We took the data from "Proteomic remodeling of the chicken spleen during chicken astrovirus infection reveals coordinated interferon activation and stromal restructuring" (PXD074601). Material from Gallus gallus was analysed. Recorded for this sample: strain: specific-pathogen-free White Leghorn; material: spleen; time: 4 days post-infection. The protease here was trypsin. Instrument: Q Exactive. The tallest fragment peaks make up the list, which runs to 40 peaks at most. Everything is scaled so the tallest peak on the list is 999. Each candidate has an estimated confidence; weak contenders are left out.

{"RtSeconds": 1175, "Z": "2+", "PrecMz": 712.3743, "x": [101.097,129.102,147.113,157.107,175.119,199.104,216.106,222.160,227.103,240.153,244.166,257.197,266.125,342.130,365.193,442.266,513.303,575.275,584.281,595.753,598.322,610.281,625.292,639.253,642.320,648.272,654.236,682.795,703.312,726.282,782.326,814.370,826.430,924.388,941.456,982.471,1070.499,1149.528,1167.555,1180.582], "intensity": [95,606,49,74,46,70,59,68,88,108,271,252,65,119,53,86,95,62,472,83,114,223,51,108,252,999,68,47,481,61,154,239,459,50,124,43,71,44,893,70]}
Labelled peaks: 147.113 = y1 +K, 244.166 = y2 +P, 442.266 = y4 +PT, 513.303 = y5 +A, 365.193 = y7^2 +SE, 826.430 = y8 +P, 941.456 = y9 +D, 1070.499 = y10 +E, 1167.555 = y11 +P, 584.281 = y11^2, 257.197 = b2 +KK, 598.322 = b5 +PED, 1180.582 = b11, 129.102 = y1-18, 575.275 = y11-18^2, 227.103 = PE internal, 342.130 = PED internal
Best hit: KKPEDPSEAPTPK, high
Theoretical neutral mass: 1422.7355 Da
Mass error: -1.0 ppm
Share of listed intensity explained: 53%
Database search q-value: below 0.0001
Protein's organism: Gallus gallus
Precursor neutral mass: 1422.734 Da
Residues the ladder does not order: S7-E8, P10-T11